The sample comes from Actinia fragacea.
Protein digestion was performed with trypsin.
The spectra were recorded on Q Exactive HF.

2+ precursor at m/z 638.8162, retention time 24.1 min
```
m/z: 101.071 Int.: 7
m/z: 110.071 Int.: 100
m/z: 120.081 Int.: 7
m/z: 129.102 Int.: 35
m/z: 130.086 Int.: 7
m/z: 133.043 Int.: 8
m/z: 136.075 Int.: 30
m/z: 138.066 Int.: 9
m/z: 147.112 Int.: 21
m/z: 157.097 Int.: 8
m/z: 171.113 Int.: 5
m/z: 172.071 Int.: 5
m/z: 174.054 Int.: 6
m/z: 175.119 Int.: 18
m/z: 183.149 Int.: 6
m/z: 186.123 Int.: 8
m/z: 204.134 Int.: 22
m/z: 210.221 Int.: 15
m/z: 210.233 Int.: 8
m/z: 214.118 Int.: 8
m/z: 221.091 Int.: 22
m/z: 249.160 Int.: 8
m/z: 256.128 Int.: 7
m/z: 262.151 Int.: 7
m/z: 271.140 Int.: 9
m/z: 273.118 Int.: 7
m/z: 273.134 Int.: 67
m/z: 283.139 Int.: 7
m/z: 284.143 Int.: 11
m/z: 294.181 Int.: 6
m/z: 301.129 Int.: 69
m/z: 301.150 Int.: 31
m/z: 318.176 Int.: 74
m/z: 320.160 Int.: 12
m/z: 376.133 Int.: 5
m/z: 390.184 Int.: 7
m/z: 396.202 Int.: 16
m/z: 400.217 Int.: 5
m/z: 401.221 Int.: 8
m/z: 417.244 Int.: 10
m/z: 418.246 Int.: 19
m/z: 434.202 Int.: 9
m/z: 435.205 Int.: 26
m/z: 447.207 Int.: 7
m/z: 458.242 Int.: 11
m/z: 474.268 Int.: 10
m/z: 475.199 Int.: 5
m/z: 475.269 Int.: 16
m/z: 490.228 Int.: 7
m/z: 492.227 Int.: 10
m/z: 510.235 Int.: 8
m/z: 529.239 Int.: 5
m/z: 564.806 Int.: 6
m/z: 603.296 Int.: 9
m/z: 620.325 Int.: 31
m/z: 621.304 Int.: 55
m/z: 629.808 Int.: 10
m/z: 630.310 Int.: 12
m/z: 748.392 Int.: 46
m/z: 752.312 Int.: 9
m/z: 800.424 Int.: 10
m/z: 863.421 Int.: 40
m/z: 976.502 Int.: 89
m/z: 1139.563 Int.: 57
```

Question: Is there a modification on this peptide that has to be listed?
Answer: No reportable modification.

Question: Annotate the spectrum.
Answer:
| m/z | ion |
|---|---|
| 110.071 | H immonium |
| 136.075 | Y immonium |
| 175.119 | y1 |
| 262.151 | y2 |
| 273.134 | a2 |
| 301.129 | b2 |
| 396.202 | b3-18 |
| 529.239 | b4 |
| 629.808 | precursor-18^2 |
| 630.310 | precursor-18^2 isotope |
| 748.392 | y7 |
| 863.421 | y8 |
| 976.502 | y9 |
| 1139.563 | y10 |

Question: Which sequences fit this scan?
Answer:
1. HYLDGTTNISR [0.99]